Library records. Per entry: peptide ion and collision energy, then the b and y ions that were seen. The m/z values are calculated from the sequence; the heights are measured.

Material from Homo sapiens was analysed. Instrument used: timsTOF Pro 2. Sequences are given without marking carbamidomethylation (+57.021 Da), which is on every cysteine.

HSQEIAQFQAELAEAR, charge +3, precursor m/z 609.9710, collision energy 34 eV
246.156 [79] "y2"
353.157 [48] "b3"
471.227 [67] "b8²⁺"
482.199 [35] "b4"
559.320 [34] "y5"
595.283 [70] "b5"
666.321 [44] "b6"
688.362 [52] "y6"
759.400 [100] "y7"
794.379 [28] "b7"
887.458 [32] "y8"
941.448 [21] "b8"
1034.526 [58] "y9"

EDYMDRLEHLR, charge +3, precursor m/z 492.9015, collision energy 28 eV
412.248 [79] "y6²⁺"
425.262 [96] "y3"
469.762 [96] "y7²⁺"
535.282 [89] "y8²⁺"
554.305 [92] "y4"
616.814 [100] "y9²⁺"
667.389 [34] "y5"
674.327 [74] "y10²⁺"

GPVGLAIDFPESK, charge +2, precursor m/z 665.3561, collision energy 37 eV
254.150 [41] "b3"
311.171 [47] "b4"
363.187 [37] "y3"
424.255 [51] "b5"
460.240 [100] "y4"
495.293 [19] "b6"
607.309 [25] "y5"
722.336 [44] "y6"
723.404 [49] "b8"
835.420 [54] "y7"
906.457 [39] "y8"
1019.541 [14] "y9"
1076.562 [67] "y10"
1096.567 [37] "b11"
1175.631 [41] "y11"

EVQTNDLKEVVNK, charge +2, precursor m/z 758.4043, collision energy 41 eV
261.156 [55] "y2"
357.177 [42] "b3"
360.224 [94] "y3"
458.225 [39] "b4"
459.293 [42] "y4"
572.267 [48] "b5"
588.335 [37] "y5"
687.294 [30] "b6"
716.430 [54] "y6"
800.378 [78] "b7"
829.514 [35] "y7"
928.473 [27] "b8"
944.541 [67] "y8"
1057.516 [48] "b9"
1058.584 [35] "y9"
1156.584 [5] "b10"
1159.632 [100] "y10"
1255.653 [19] "b11"
1287.690 [19] "y11"
1369.696 [20] "b12"

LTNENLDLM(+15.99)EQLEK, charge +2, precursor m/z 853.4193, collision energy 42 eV
329.182 [100] "b3"
389.239 [32] "y3"
458.225 [27] "b4"
517.298 [7] "y4"
572.267 [38] "b5"
646.341 [16] "y5"
685.352 [20] "b6"
793.376 [19] "y6"
800.378 [17] "b7"
906.460 [27] "y7"
913.463 [29] "b8"
1021.487 [20] "y8"
1060.498 [12] "b9"
1134.571 [21] "y9"
1248.614 [31] "y10"
1317.599 [8] "b11"
1377.657 [11] "y11"
1491.700 [19] "y12"
1559.726 [17] "b13"

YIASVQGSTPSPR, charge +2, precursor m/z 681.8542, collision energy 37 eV
175.119 [3] "y1"
277.155 [49] "b2"
348.192 [12] "b3"
435.224 [7] "b4"
456.257 [20] "y4"
534.292 [20] "b5"
557.304 [24] "y5"
644.336 [23] "y6"
662.351 [27] "b6"
701.358 [72] "y7"
829.416 [100] "y8"
928.485 [38] "y9"
1015.517 [23] "y10"
1086.554 [62] "y11"
1199.638 [18] "y12"

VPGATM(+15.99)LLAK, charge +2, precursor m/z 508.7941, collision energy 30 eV
331.234 [48] "y3"
426.235 [42] "b5"
444.318 [64] "y4"
686.354 [100] "b7"
692.401 [38] "y6"
763.438 [62] "y7"
820.460 [48] "y8"
870.475 [42] "b9"

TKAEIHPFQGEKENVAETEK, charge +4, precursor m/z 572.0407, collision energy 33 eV
276.155 [55] "y2"
301.187 [36] "b3"
338.679 [16] "y6²⁺"
377.203 [7] "y3"
430.230 [52] "b4"
506.246 [48] "y4"
543.314 [65] "b5"
555.291 [73] "b10²⁺"
577.283 [87] "y5"
617.302 [76] "y11²⁺"
676.351 [48] "y6"
680.373 [94] "b6"
681.331 [100] "y12²⁺"
754.865 [73] "y13²⁺"
777.425 [43] "b7"
790.394 [34] "y7"
803.391 [64] "y14²⁺"
805.402 [34] "b14²⁺"
871.921 [60] "y15²⁺"
919.437 [58] "y8"
928.463 [60] "y16²⁺"
1047.532 [29] "y9"
1109.574 [52] "b10"
1233.596 [20] "y11"
1238.616 [57] "b11"
1361.654 [50] "y12"

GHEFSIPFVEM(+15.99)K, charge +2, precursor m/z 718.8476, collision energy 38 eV
294.148 [54] "y2"
324.130 [100] "b3"
471.199 [37] "b4"
558.231 [33] "b5"
669.328 [53] "y5"
671.315 [39] "b6"
766.380 [64] "y6"
768.367 [20] "b7"
879.464 [17] "y7"
915.436 [26] "b8"
966.496 [38] "y8"
1113.565 [49] "y9"
1242.608 [54] "y10"

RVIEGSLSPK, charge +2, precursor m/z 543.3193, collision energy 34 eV
244.166 [78] "y2"
331.198 [66] "y3"
555.325 [100] "b5"
588.335 [45] "y6"
642.357 [99] "b6"
717.378 [35] "y7"
755.441 [47] "b7"
830.462 [38] "y8"
842.473 [94] "b8"

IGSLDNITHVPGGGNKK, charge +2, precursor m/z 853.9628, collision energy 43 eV
486.256 [30] "b5"
560.315 [57] "y6"
657.368 [79] "y7"
713.383 [29] "b7"
756.436 [100] "y8"
814.430 [43] "b8"
893.495 [62] "y9"
951.489 [71] "b9"
994.543 [67] "y10"
1050.558 [58] "b10"
1221.670 [35] "y12"
1261.654 [44] "b13"
1336.697 [44] "y13"

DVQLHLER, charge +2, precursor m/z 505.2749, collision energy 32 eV
304.162 [27] "y2"
417.246 [22] "y3"
456.245 [23] "b4"
554.305 [100] "y4"
593.304 [21] "b5"
667.389 [42] "y5"
706.388 [11] "b6"
795.447 [56] "y6"
835.431 [33] "b7"

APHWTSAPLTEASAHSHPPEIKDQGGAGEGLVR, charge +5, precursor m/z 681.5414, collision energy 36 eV
424.706 [40] "b8²⁺"
444.293 [38] "y4"
531.772 [88] "b10²⁺"
593.812 [49] "y12²⁺"
630.357 [56] "y6"
680.315 [36] "b6"
701.394 [27] "y7"
714.876 [82] "y14²⁺"
751.352 [100] "b7"
758.416 [43] "y8"
763.402 [88] "y15²⁺"
811.928 [95] "y16²⁺"
815.437 [72] "y9"
891.421 [46] "b17²⁺"
923.974 [62] "y18²⁺"
943.496 [31] "y10"
961.489 [50] "b9"
1058.522 [42] "y11"
1062.537 [34] "b10"
1191.579 [36] "b11"
1299.702 [56] "y13"

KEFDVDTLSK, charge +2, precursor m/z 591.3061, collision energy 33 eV
448.277 [54] "y4"
520.240 [100] "b4"
563.304 [67] "y5"
619.309 [49] "b5"
662.372 [41] "y6"
734.336 [23] "b6"
777.399 [41] "y7"
835.383 [55] "b7"
924.467 [77] "y8"
948.467 [46] "b8"
1035.499 [95] "b9"
1053.510 [55] "y9"